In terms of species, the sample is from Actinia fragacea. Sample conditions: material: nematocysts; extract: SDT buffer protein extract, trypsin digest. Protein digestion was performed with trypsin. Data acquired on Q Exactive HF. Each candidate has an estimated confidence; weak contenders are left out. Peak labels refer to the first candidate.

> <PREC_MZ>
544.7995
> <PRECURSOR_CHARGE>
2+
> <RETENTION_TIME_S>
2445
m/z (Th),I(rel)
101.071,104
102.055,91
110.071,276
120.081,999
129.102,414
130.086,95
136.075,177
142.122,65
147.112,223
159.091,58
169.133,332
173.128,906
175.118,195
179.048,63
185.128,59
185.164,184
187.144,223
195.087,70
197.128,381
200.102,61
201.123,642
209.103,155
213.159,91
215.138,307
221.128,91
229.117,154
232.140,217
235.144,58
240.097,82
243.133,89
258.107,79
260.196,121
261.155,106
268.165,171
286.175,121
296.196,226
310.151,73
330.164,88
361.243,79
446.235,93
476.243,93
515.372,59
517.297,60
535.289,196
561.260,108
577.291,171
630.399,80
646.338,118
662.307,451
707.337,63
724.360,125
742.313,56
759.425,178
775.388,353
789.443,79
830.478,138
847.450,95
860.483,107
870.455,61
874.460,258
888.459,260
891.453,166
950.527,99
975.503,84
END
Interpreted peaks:
ion	m/z
y6	662.31
b2-H2O	197.13
y7	775.39
b2	215.14
y8	874.46
b3-H2O	296.20
a2	187.14
y2	232.14
y1	175.12
y5	561.26
y4	446.24
int LTD	330.16
y9	975.50
Rank 1: LTVLTDVDGR
Confidence in the match: 0.99
Modifications: none | Calculated mass: 1087.5873 Da | Precursor mass error: -2.7 ppm | Cleavages seen: 8 of 9 | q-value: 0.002 | Source protein: Vesicular integral-membrane protein VIP36-like (LOC116299838, A0A6P8I771) | Residues: 205-214